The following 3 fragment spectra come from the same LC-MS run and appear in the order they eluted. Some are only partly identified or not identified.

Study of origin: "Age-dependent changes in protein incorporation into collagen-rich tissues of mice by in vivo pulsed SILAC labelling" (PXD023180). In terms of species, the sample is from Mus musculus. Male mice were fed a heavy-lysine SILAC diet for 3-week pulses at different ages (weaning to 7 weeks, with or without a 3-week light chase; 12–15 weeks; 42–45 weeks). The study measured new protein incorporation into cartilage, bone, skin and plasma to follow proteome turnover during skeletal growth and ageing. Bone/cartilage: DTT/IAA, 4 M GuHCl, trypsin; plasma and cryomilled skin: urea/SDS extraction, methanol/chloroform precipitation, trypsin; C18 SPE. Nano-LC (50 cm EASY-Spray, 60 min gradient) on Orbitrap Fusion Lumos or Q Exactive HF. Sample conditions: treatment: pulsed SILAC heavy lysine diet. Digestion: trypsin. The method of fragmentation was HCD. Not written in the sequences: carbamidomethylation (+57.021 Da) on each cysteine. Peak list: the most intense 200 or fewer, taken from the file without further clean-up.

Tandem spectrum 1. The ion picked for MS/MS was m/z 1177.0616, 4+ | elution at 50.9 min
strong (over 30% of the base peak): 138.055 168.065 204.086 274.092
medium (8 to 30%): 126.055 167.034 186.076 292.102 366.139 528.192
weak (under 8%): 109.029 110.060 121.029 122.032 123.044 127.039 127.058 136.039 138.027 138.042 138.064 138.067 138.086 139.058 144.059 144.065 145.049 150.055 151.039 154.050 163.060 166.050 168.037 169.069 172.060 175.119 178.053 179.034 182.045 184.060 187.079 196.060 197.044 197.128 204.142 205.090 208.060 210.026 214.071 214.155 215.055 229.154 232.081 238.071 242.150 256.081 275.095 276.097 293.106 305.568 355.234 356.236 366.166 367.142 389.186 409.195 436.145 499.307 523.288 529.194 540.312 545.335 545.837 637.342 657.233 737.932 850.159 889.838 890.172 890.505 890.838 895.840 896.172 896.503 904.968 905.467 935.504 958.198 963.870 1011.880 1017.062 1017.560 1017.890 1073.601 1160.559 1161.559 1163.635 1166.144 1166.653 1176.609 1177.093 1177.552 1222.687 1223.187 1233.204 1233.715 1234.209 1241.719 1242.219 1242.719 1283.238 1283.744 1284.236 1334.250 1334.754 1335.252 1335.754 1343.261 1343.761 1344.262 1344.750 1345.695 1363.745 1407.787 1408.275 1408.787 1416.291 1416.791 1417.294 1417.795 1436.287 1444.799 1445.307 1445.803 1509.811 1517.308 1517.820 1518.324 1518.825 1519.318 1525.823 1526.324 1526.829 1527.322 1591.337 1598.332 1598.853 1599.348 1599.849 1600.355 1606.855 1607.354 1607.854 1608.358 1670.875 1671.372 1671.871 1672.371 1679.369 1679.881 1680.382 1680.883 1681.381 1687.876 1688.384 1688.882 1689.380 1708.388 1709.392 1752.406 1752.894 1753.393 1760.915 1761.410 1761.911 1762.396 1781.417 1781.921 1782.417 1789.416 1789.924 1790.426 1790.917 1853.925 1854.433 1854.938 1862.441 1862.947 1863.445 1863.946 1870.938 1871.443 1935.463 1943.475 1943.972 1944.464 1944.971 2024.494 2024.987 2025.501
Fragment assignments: no assignments
Leading candidate: unassigned

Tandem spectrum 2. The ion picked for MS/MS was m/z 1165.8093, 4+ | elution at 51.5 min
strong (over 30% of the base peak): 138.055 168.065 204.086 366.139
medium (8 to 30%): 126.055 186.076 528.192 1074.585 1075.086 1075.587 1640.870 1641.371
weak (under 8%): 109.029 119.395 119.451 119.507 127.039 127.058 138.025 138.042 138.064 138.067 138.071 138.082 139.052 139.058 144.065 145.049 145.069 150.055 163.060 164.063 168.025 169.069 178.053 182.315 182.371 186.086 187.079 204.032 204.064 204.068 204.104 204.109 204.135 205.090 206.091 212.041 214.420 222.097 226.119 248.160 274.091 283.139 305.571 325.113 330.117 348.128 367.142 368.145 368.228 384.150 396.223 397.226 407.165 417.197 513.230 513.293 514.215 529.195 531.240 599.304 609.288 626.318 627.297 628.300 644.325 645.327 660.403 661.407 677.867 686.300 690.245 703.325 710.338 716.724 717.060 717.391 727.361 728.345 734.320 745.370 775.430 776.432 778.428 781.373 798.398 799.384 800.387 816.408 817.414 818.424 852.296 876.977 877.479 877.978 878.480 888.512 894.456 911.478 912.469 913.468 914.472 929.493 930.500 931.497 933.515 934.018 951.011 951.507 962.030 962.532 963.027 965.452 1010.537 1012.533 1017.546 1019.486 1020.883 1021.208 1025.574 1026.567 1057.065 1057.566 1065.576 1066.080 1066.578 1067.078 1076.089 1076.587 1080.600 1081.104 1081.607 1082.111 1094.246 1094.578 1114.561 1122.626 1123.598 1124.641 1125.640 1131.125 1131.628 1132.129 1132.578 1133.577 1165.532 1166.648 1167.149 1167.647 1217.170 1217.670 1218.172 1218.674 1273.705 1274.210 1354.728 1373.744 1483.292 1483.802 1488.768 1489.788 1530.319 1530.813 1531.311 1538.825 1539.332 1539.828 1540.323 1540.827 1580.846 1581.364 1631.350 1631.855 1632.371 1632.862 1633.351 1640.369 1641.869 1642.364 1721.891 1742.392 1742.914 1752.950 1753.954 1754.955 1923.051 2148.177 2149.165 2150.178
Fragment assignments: HexNAc fragment = 138.06, HexNAc fragment = 144.07, HexNAc fragment M+1 = 145.07, HexNAc-2H2O = 168.07, HexNAc-2H2O M+1 = 169.07, HexNAc-H2O = 186.08, int. QG = 186.09, HexNAc-H2O M+1 = 187.08, HexNAc = 204.09, int. PQ = 226.12, int. PQG = 283.14, HexHexNAc = 366.14, HexHexNAc M+1 = 367.14, HexHexNAc M+2 = 368.15, int. IPQG = 396.22, int. IPQG M+1 = 397.23, Hex2HexNAc = 528.19, Hex2HexNAc M+1 = 529.20, b5 = 531.24, b6-17 = 627.30, b6-17 M+1 = 628.30, b6 = 644.33, b6 M+1 = 645.33, y6 = 660.40, y6 M+1 = 661.41, y20^3 = 716.72, y20^3 M+1 = 717.06, y20^3 M+2 = 717.39, b8-18 = 798.40, b8-17 = 799.38, b8-17 M+1 = 800.39, b8 = 816.41, b8 M+1 = 817.41, b8 M+2 = 818.42, y16^2 = 876.98, y16^2 M+1 = 877.48, y16^2 M+2 = 877.98, y16^2 M+3 = 878.48, b9-17 = 912.47, b9-17 M+1 = 913.47, b9-17 M+2 = 914.47, b9 = 929.49, b9 M+1 = 930.50, b9 M+2 = 931.50, y18^2 = 962.03, y18^2 M+1 = 962.53, y18^2 M+2 = 963.03, y9 = 1025.57, y20-18^2 = 1065.58, y20-17^2 = 1066.08, y20-17^2 M+1 = 1066.58, y20-17^2 M+2 = 1067.08, y20^2 = 1074.59, y20^2 M+1 = 1075.09, y20^2 M+2 = 1075.59, y20^2 M+3 = 1076.09, y21^2 = 1131.13, y21^2 M+1 = 1131.63, y21^2 M+2 = 1132.13, y23^2 = 1217.17, y23^2 M+1 = 1217.67, y23^2 M+2 = 1218.17, y23^2 M+3 = 1218.67, Y0^2 = 1538.83, Y0^2 M+1 = 1539.33, Y0^2 M+2 = 1539.83, Y0^2 M+3 = 1540.32, Y1^2 = 1640.37, Y1^2 M+1 = 1640.87, Y1^2 M+2 = 1641.37, Y1^2 M+3 = 1641.87, y16 = 1752.95, y16 M+1 = 1753.95, y16 M+2 = 1754.96, y20 = 2148.18, y20 M+1 = 2149.17, y20 M+2 = 2150.18
Leading candidate: ISDTN(+1581.56)ITAIPQGLPTSLTEVHLDGNKITK selected as M+2
Estimated probability: 90%

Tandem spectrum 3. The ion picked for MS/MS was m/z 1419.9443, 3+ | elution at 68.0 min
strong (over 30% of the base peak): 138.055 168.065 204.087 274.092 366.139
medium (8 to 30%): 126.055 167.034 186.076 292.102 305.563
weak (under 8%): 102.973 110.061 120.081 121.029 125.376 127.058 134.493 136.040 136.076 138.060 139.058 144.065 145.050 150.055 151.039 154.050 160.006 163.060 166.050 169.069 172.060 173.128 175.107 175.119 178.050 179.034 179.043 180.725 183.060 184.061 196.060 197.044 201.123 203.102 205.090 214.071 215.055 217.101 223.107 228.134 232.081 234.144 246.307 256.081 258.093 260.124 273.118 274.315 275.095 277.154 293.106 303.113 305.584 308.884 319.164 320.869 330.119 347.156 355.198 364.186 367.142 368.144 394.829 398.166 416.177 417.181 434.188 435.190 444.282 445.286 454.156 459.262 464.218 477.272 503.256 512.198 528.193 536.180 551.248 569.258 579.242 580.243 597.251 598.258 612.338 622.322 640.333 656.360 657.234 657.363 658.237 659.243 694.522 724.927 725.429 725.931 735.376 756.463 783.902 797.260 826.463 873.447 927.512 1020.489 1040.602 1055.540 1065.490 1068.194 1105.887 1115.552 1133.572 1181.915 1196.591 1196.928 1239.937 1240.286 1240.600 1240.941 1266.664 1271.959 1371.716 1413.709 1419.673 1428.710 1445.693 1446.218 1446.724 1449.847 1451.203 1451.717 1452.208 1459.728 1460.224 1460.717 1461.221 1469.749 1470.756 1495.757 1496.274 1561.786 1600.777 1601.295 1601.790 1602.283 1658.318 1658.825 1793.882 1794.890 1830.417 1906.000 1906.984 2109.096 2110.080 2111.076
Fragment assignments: no assignments
Leading candidate: unassigned